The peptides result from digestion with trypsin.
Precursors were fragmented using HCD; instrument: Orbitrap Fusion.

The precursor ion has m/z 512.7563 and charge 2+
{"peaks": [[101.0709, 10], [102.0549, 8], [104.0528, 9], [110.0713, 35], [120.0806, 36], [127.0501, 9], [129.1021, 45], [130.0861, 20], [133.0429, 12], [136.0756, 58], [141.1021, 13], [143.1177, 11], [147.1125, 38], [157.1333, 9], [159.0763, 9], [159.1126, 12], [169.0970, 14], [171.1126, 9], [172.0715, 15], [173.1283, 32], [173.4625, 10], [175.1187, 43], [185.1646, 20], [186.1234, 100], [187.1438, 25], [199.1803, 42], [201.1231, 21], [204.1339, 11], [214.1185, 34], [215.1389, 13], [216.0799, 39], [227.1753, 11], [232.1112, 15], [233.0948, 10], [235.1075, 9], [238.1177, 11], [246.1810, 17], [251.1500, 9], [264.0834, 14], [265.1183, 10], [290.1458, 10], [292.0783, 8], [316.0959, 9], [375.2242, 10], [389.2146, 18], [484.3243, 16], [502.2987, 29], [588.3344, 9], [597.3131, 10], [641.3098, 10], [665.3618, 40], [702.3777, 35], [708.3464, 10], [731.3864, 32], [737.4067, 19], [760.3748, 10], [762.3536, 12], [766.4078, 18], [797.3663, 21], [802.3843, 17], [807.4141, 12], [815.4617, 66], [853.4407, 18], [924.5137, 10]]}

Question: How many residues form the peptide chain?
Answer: Peptide length = 9 residues.

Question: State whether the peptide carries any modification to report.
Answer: No reportable modification.

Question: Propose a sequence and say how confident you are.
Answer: GNSTYLVDR
Confidence: almost certain

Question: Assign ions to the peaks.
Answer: 175.1187 (y1), 290.1458 (y2), 389.2146 (y3), 502.2987 (y4), 665.3618 (y5), 766.4078 (y6), 853.4407 (y7), 172.0715 (b2), 136.0756 (imm(Y))